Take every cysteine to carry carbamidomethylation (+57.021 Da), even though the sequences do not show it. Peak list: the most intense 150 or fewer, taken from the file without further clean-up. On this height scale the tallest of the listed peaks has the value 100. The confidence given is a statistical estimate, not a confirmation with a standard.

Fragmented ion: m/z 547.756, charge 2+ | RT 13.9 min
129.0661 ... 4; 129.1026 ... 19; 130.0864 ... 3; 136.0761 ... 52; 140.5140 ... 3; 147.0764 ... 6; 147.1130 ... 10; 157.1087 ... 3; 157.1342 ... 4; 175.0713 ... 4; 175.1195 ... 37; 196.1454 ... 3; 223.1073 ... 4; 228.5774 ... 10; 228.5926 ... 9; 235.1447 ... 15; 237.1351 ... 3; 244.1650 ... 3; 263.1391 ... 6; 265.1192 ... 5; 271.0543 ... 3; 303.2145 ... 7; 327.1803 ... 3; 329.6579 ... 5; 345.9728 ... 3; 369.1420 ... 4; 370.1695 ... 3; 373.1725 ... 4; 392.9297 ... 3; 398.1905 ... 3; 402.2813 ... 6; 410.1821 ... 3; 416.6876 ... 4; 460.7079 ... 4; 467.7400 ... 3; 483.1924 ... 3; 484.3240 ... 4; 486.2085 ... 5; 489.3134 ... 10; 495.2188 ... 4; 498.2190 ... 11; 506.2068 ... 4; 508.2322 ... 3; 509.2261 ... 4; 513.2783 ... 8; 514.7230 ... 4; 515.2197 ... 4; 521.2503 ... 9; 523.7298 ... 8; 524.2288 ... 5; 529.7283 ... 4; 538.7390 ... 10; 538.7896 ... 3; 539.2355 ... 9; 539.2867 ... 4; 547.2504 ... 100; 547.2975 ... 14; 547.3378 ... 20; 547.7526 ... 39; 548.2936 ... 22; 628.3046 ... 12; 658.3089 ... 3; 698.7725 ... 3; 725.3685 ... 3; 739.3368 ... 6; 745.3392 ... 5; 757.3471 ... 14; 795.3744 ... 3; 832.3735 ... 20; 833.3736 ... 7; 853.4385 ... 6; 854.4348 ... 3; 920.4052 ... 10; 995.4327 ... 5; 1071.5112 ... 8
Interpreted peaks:
* 175.1195 = y1 +R
* 521.2503 = y5
* 658.3089 = y6 +H
* 329.6579 = y6++
* 745.3392 = y7 +S
* 373.1725 = y7++
* 832.3735 = y8 +S
* 416.6876 = y8++
* 995.4327 = y9 +Y
* 498.2190 = y9++
* 263.1391 = b2 +VY
* 920.4052 = b9
* 460.7079 = b9++
* 157.1087 = y1-H2O
* 235.1447 = a2
* 547.7526 = precursor++
* 129.0661 = int. GA
* 147.0764 = int. SS-CO
* 175.0713 = int. SS
* 136.0761 = Imm-Y
* 833.3736 = y8 M+1
Putative peptide: VYSSHSMGAR (confidence 0.99)
Chemical formula: C45H71N15O15S; Calculated mass: 1093.4975 Da; Matched intensity: 37%; Protein: Nck-associated protein 5-like (NCKAP5L, Q9HCH0); Residues: 751-760; Organism: Homo sapiens; Neutral mass: 1093.497 Da; Order not shown by the fragments: S6-A9

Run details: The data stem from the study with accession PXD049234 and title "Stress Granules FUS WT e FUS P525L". Sample species: Homo sapiens. The sample: material: stress granule immunoprecipitate; genotype: FUS P525L; treatment: anti-GFP pull-down (GFP-G3BP1); stress: sodium arsenite 0.5 mM. Enzyme used for proteolysis: trypsin. Acquisition: HCD on Orbitrap Exploris 480.